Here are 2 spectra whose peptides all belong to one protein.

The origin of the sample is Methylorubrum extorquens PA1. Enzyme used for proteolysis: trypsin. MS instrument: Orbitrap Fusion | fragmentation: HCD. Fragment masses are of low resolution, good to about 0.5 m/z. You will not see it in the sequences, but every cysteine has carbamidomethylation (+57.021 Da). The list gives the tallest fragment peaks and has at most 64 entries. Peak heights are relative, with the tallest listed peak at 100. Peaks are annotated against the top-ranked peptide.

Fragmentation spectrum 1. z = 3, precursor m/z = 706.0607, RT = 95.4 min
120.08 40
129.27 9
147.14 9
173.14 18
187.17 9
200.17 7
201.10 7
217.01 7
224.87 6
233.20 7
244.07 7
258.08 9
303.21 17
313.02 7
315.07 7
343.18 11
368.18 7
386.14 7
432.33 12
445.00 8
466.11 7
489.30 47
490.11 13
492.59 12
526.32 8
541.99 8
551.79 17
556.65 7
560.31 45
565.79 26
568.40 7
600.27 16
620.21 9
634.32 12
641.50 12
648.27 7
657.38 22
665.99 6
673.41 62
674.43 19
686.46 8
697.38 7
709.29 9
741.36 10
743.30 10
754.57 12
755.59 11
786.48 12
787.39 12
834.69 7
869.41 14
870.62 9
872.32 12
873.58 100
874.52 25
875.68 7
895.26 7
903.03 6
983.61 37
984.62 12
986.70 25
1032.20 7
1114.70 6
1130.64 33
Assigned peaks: y1 +K 147.14, y3 +GV 303.21, y4 +E 432.33, y5 +G 489.30, y6 +A 560.31, y7 +L 673.41, y8 +I 786.48, y9 +S 873.58, y10 +I 986.70, b6 641.50, b7 +L 754.57, b8 +D 869.41, b9 +N 983.61, b9(2+) 492.59, b10 +F 1130.64, b10(2+) 565.79, b12(2+) +IS 665.99, imm(F) 120.08, y5 13C 490.11, y7 13C 674.43, y9 13C 874.52, b9 13C 984.62
Candidate peptides: {"KLAQAELDNFISILAGEGVK": 0.99}

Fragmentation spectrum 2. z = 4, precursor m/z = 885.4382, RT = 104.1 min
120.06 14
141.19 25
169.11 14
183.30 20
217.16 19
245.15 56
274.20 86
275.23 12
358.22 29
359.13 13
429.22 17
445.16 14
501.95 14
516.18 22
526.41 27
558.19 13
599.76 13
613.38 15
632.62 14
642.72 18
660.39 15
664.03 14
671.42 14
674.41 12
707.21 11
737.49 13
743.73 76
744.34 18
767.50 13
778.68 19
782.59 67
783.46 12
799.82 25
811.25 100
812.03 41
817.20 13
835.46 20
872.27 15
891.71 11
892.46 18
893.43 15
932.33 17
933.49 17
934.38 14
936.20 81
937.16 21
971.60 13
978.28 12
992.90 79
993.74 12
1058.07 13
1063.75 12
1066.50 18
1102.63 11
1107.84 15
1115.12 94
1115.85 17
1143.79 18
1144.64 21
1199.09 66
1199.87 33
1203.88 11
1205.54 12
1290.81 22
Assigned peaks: y2 +VR 274.20, y6 674.41, y8 +HC 971.60, y10 +SF 1205.54, y12(2+) +GG 660.39, y14(2+) +PF 782.59, y15(2+) +G 811.25, y16(2+) +Y 892.46, y17(2+) +S 936.20, y18(2+) +L 992.90, y19(2+) +F 1066.50, y20(3+) +P 743.73, b6 671.42, b14(2+) 778.68, imm(F) 120.06
Candidate peptides: {"ALKDWGFDPIPAPFLSYGPFGGSFHCATLDVR": 0.99}

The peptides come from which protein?
Amidinotransferase (gatm, A0A1S1P0T0).

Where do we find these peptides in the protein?
KLAQAELDNFISILAGEGVK (98-117), ALKDWGFDPIPAPFLSYGPFGGSFHCATLDVR (357-388).

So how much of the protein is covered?
Covered: 52 of 397 residues = 13%.